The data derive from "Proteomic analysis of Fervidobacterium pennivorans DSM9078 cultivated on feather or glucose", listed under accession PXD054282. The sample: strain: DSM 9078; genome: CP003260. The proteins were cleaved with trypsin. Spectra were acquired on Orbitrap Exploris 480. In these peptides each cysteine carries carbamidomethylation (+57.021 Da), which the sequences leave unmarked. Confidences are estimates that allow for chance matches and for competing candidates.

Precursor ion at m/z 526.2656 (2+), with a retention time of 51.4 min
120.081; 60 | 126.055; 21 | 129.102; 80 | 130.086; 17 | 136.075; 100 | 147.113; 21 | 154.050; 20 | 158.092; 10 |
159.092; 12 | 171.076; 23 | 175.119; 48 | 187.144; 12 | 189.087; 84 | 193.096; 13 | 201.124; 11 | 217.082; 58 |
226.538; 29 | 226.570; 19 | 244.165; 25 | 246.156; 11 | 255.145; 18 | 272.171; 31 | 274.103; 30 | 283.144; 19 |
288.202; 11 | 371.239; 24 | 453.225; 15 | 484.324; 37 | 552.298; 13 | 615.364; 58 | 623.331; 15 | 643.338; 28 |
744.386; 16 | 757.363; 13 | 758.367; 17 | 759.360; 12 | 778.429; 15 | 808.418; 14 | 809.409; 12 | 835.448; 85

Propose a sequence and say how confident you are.
SEGYMLVPR (0.99)

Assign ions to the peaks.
{"y1 +R": 175.12, "y2 +P": 272.17, "y3 +V": 371.24, "y4 +L": 484.32, "y5 +M": 615.36, "y6 +Y": 778.43, "y7 +G": 835.45, "b2 +SE": 217.08, "b3 +G": 274.10, "y1-NH3": 158.09, "y2-NH3": 255.15, "a2": 189.09, "Imm-Y": 136.08}

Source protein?
DUF4382 domain-containing protein (Ferpe_0803, H9UBM6), residues 189 to 197.

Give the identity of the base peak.
The peak at m/z 136.075 belongs to Imm-Y, i.e. the immonium ion of tyrosine.

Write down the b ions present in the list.
b2 and b3.